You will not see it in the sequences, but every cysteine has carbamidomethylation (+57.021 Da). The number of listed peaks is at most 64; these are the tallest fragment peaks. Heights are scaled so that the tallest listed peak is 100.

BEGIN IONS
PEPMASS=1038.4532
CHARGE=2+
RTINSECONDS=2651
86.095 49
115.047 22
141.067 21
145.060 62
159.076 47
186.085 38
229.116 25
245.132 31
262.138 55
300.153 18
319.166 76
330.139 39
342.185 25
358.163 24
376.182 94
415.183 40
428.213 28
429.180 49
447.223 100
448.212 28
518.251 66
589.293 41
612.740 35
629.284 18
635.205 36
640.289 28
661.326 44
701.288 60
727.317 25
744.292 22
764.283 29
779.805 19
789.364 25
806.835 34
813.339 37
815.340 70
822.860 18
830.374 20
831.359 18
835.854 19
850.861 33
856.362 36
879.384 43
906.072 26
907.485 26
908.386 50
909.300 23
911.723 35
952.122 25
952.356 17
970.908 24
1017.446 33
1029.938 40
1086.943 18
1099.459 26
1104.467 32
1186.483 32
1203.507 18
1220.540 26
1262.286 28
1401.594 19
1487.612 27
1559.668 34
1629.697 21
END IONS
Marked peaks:
262.138: y(3)
319.166: y(4)
376.182: y(5)
447.223: y(6)
518.251: y(7)
589.293: y(8)
789.364: y(10)
1220.540: y(15)
300.153: b(3)
415.183: b(4)
640.289: b(6)
727.317: b(7)
856.362: b(8)
1099.459: b(11)
1186.483: b(12)
1487.612: b(15)
1629.697: b(17)
159.076: a(2)
1029.938: precursor-NH3²⁺
86.095: imm(L/I)
ID: DAIDPQSEGGESTEAAAAGGSGV (confident, 99%)
Mods: none; Monoisotopic mass: 2074.8927 Da; Protein match: ABC transporter permease (oppC, I3R0P4); Location: 457-479; Species: Haloferax mediterranei; Measured neutral mass: 2074.892 Da; Order taken from the database: D1-I3, P5-Q6, G9-E11, E14-A15, S21-V23

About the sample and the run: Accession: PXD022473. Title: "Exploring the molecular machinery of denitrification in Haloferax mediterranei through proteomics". Sampled organism(s): Haloferax mediterranei ATCC 33500. The study characterises the membrane proteome of the haloarchaeon Haloferax mediterranei grown anaerobically with nitrate (denitrifying conditions). Membranes were solubilised with Triton X-100 into micelles, which were enriched for denitrification enzymes by two anion-exchange chromatography steps, and the crude extract and eluates were analysed by LC-MS/MS. The sample: strain: R-4 (ATCC 33500); material: membrane fraction (detergent micelles); genotype: wild type; treatment: anaerobic with 50 mM nitrate (denitrifying); time: 6 days anaerobic incubation; medium: 20% salt water with 0.5% yeast extract; extract: Triton X-100 solubilised membrane proteins; method: reversed-phase peptide LC, positive ESI QTOF, Auto MS/MS. Peptides were generated by digestion with trypsin. Fragmentation by CID.